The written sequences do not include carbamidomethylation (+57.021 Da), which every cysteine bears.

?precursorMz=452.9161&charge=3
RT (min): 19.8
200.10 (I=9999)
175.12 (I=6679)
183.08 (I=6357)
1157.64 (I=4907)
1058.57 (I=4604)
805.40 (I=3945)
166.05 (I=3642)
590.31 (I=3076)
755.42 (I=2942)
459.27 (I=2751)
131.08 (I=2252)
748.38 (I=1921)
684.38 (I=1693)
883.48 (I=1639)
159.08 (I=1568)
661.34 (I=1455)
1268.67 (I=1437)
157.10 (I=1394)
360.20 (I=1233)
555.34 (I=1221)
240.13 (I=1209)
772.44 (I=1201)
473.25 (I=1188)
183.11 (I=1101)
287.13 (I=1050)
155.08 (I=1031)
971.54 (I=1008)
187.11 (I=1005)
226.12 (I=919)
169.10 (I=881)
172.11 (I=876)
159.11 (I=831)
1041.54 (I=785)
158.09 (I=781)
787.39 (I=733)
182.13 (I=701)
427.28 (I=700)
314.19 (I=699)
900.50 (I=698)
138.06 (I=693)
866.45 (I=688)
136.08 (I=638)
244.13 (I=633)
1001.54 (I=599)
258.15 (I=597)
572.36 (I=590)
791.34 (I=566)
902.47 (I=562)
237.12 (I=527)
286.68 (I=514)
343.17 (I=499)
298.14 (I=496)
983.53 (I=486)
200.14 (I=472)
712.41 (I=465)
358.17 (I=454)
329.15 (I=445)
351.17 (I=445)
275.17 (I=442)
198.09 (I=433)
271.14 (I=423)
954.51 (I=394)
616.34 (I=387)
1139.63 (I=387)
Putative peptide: AQVSAQAEQLRR
Match probability: 0.99
Modifications: none; Chemical formula: C55H97N21O19; Precursor mass error: -0.4 ppm; Backbone bonds with an ion: 7 of 11; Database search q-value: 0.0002; Protein match: Apolipoprotein A-IV (APOA4, F6RZ27); Position in protein: 147-158; Organism: Equus caballus; Residues whose order the peaks leave open: A1-Q2, A7-E8, Q9-R11
Explained peaks: 200.10 -> b2, 175.12 -> y1, 183.08 -> b2-NH3, 1157.64 -> y10, 1058.57 -> y9, 755.42 -> y6-NH3, 131.08 -> internal SA-CO, 684.38 -> y5-NH3, 883.48 -> y7-NH3, 159.08 -> internal SA, 1268.67 -> y11-NH3, 555.34 -> y4-NH3, 240.13 -> internal VSA-H2O, 772.44 -> y6, 287.13 -> internal SAQ, 971.54 -> y8, 187.11 -> internal VS, 169.10 -> internal VS-H2O, 172.11 -> a2, 159.11 -> internal VS-CO, 1041.54 -> y9-NH3, 158.09 -> y1-NH3, 427.28 -> y3-NH3, 314.19 -> y2-NH3, 900.50 -> y7, 258.15 -> internal VSA, 572.36 -> y4, 286.68 -> y4^2, 358.17 -> internal SAQA, 329.15 -> internal QAE, 271.14 -> internal AQA, 954.51 -> y8-NH3, 1139.63 -> y10-H2O

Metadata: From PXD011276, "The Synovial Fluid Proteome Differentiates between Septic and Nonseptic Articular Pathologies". Source species: Equus caballus. Recorded for this sample: material: synovial fluid; health: osteochondrosis; extract: ProteoMiner low-abundance protein enrichment, on-bead tryptic digest. Cleavage enzyme: trypsin. Which instrument? Q Exactive.